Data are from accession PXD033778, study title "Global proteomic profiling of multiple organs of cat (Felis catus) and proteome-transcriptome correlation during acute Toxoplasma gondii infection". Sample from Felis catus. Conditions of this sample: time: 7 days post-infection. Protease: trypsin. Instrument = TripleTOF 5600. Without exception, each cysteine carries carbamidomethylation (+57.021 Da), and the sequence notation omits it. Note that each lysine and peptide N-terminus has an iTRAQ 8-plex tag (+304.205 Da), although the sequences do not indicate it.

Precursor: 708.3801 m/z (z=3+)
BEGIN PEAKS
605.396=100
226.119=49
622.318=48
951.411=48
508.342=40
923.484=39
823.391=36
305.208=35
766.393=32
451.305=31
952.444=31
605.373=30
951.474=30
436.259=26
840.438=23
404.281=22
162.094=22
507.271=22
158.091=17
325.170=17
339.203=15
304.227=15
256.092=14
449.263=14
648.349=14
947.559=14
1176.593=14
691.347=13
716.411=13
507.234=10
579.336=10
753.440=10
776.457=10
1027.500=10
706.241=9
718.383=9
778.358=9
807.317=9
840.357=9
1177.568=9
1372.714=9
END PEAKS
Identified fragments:
508.342 y2 +GK
605.396 y3 +P
436.259 b1 +M
622.318 b3 +AD
823.391 b6 +SGG
691.347 b4-18
339.203 internal PQL
Interpretation: MADSGGQPQLTQPGK, probability 90%
Modifications: only the fixed ones; Elemental formula: C76[13C]14H151N25[15N]2O29S; Theoretical neutral mass: 2122.1302 Da; Precursor mass error: -5.5 ppm; Cleavages seen: 5 of 14; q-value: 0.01; Measured neutral mass: 2122.118 Da; Residues whose order the peaks leave open: A2-D3, S4-G6, Q7-Q12, G14-K15